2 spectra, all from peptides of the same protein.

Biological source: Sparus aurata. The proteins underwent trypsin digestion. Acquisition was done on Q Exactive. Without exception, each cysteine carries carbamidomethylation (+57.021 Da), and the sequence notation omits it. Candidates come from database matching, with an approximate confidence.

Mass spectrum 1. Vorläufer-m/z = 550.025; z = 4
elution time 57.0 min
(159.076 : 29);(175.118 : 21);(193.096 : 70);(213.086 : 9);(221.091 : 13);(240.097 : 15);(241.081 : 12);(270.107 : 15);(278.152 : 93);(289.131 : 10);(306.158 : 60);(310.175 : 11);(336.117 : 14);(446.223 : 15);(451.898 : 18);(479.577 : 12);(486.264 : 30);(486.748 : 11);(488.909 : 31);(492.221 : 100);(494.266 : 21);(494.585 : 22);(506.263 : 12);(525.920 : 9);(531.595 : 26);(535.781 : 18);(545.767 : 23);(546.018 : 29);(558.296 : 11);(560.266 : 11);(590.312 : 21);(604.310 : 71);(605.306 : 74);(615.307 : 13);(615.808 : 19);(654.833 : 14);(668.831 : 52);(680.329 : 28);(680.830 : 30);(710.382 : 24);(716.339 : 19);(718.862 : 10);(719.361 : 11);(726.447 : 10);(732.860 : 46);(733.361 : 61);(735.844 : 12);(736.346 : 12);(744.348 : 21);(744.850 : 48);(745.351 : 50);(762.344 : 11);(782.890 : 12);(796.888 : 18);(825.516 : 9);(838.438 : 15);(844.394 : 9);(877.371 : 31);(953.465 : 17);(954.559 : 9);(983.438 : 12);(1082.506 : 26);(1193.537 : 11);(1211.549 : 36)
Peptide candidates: {"RTLDEEARVHEQQLGEMR": 0.99}
Assignments: 175.118: y1 | 306.158: y2 | 492.221: y4 | 605.306: y5 | 733.361: y6 | 486.264: b4 | 615.307: b5 | 744.348: b6 | 535.781: b9^2 | 604.310: b10^2 | 668.831: b11^2 | 446.223: b11^3 | 732.860: b12^2 | 488.909: b12^3 | 796.888: b13^2 | 531.595: b13^3 | 289.131: y2-17 | 716.339: y6-17 | 844.394: y7-17 | 782.890: y13-18^2 | 545.767: prec-17^4 | 546.018: prec-17^4+i

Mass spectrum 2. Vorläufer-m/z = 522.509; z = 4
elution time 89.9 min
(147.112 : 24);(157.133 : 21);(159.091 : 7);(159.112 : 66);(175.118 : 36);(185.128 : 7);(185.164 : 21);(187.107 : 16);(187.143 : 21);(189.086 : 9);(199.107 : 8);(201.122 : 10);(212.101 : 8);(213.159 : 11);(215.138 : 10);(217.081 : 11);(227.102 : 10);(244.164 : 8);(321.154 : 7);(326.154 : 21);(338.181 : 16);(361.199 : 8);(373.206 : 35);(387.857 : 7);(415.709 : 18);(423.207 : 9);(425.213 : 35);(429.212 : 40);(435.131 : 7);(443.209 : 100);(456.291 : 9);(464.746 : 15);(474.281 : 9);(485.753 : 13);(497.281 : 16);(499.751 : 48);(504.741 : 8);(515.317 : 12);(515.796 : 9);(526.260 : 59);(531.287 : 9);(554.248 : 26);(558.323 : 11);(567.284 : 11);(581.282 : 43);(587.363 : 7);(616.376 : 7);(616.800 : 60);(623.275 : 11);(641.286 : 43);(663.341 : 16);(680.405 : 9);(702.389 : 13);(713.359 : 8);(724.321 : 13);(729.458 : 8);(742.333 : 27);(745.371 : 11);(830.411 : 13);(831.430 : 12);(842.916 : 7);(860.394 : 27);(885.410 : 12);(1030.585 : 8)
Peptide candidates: {"RHEMPPHIYAITDTSYR": 0.99}
Assignments: 175.118: y1 | 338.181: y2 | 425.213: y3 | 526.260: y4 | 641.286: y5 | 742.333: y6 | 423.207: b3 | 554.248: b4 | 326.154: b5^2 | 885.410: b7 | 443.209: b7^2 | 499.751: b8^2 | 581.282: b9^2 | 387.857: b9^3 | 616.800: b10^2 | 623.275: y5-18 | 724.321: y6-18 | 157.133: int AI-28 | 185.128: int AI | 187.143: int IT-28 | 189.086: int TS | 215.138: int IT | 217.081: int TD

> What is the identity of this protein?
Myosin-9 (MYH9, A0A671YF00).